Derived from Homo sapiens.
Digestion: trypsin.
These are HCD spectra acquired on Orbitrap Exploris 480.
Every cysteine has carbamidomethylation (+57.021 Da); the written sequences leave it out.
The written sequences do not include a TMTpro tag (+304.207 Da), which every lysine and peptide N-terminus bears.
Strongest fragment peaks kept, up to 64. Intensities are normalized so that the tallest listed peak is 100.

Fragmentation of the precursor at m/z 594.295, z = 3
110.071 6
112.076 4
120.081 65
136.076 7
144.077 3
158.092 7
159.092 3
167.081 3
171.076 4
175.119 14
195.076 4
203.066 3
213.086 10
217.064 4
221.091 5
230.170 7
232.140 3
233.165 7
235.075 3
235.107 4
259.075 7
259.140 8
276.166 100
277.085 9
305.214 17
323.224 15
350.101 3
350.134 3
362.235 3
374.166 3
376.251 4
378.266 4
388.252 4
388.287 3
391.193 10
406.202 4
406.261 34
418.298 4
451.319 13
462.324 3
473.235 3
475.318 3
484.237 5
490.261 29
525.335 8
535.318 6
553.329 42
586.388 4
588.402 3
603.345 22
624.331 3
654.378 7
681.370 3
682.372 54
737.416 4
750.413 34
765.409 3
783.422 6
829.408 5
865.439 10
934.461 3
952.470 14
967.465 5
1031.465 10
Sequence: TFEM(ox)SDFIVDTR [secure, 99%]
Mods: oxidation on M4
Formula: C72[13C]7H122N16[15N]2O26S
Intensity explained: 78%
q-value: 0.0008
From protein: Filamin-B (FLNB, O75369)
Organism: Homo sapiens
Neutral mass: 1779.863 Da
Order taken from the database: none
Peak assignments:
110.071 6 ?
112.076 4 ?
120.081 65 imm. F
136.076 7 ?
144.077 3 ?
158.092 7 y1-NH3
159.092 3 ?
167.081 3 ?
171.076 4 ?
175.119 14 y1
195.076 4 ?
203.066 3 internal SD
213.086 10 ?
217.064 4 internal M(ox)S-H2O
221.091 5 ?
230.170 7 ?
232.140 3 ?
233.165 7 ?
235.075 3 internal M(ox)S
235.107 4 ?
259.075 7 internal EM(ox)-H2O
259.140 8 y2-NH3
276.166 100 y2
277.085 9 internal EM(ox)
305.214 17 whole tag
323.224 15 ?
350.101 3 internal M(ox)SD
350.134 3 internal SDF
362.235 3 ?
374.166 3 y3-NH3
376.251 4 ?
378.266 4 a1
388.252 4 ?
388.287 3 ?
391.193 10 y3
406.202 4 ?
406.261 34 b1
418.298 4 ?
451.319 13 ?
462.324 3 ?
473.235 3 y4-NH3
475.318 3 ?
484.237 5 ?
490.261 29 y4
525.335 8 a2
535.318 6 b2-H2O
553.329 42 b2
586.388 4 ?
588.402 3 ?
603.345 22 y5
624.331 3 ?
654.378 7 a3
681.370 3 ?
682.372 54 b3
737.416 4 ?
750.413 34 y6
765.409 3 b4-CH4SO
783.422 6 ?
829.408 5 b4
865.439 10 y7
934.461 3 y8-H2O
952.470 14 y8
967.465 5 b6-CH4SO
1031.465 10 b6